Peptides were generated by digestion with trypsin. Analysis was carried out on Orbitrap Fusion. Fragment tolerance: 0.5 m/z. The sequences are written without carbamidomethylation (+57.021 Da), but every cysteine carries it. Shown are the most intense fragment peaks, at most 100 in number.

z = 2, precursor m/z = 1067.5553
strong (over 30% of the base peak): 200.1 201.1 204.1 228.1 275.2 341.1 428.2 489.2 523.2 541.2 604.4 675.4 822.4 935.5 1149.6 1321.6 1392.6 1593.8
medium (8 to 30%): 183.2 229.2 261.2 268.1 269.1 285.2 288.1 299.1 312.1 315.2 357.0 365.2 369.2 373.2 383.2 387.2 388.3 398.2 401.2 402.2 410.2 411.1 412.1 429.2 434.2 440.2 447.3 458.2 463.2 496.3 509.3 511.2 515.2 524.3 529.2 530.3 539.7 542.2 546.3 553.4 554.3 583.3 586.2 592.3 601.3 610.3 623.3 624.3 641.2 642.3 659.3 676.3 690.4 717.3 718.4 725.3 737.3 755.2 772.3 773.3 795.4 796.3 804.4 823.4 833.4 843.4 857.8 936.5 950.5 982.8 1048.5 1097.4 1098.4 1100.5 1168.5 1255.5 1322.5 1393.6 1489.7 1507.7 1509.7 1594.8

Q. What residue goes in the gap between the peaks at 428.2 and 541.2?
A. The spacing comes out at 113.0. That corresponds to leucine or isoleucine (L/I), residue mass 113.1.

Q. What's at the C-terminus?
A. The residue is lysine (K).

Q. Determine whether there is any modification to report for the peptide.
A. No.

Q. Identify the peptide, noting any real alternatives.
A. {"EAINLSNAGDTIIFADTIAGK": "99%"}

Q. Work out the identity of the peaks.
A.
822.4: y_8
275.2: y_3
489.2: y_5
428.2: b_4
201.1: b_2
675.4: y_7
523.2: b_5-H2O
204.1: y_2
604.4: y_6
935.5: y_9
1321.6: y_13
541.2: b_5
1392.6: y_14
1593.8: y_16
1149.6: y_11
410.2: b_4-H2O
388.3: y_4
1322.5: y_13 13C
795.4: b_8-H2O
823.4: y_8 13C
429.2: b_4 13C
725.3: b_7-NH3
936.5: y_9 13C
804.4: y_8-H2O
1048.5: y_10
1393.6: y_14 13C
610.3: b_6-H2O
676.3: y_7 13C
1489.7: y_15-NH3
1594.8: y_16 13C

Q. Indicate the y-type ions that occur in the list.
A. y2, y3, y4, y5, y6, y7, y8, y9, y10, y11, y13, y14 and y16.

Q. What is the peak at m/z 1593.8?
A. The peak at m/z 1593.8 belongs to y_16, i.e. the last 16 residues (SNAGDTIIFADTIAGK), charge 1+.